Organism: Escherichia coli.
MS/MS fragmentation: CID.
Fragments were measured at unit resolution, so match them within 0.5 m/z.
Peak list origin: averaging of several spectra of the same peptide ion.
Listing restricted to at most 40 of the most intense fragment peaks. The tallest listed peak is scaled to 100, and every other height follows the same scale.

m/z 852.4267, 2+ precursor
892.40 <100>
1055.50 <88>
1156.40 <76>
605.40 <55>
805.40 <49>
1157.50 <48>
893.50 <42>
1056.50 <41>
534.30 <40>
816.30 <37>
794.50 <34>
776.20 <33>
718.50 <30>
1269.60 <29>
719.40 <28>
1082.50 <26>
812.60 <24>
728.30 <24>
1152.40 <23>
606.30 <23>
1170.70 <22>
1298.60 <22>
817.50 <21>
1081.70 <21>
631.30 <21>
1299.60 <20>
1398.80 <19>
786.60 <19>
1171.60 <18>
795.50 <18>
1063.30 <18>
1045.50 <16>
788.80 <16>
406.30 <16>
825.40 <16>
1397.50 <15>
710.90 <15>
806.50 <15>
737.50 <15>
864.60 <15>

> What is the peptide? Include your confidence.
FTWLTYSSLAQVC(+57.02)K
Probability: 99%

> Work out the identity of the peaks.
y(8) 892.40; y(9) 1055.50; y(10) 1156.40; y(5) 605.40; y(7) 805.40; y(10) iso1 1157.50; y(8) iso1 893.50; y(9) iso1 1056.50; y(4) 534.30; y(6) 718.50; y(11) 1269.60; y(12)^2 728.30; y(5) iso1 606.30; b(10) 1170.70; b(11) 1298.60; b(5)-18 631.30; b(11) iso1 1299.60; b(10) iso1 1171.60; y(3) 406.30; y(7) iso1 806.50

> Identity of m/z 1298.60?
Ion: b(11). m/z: 1298.60. Corresponds to the first 11 residues (FTWLTYSSLAQ), charge 1+.

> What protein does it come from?
Guanosine-inosine kinase (gsk, P0AEW6), residues 386 to 399.

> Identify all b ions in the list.
b10 and b11.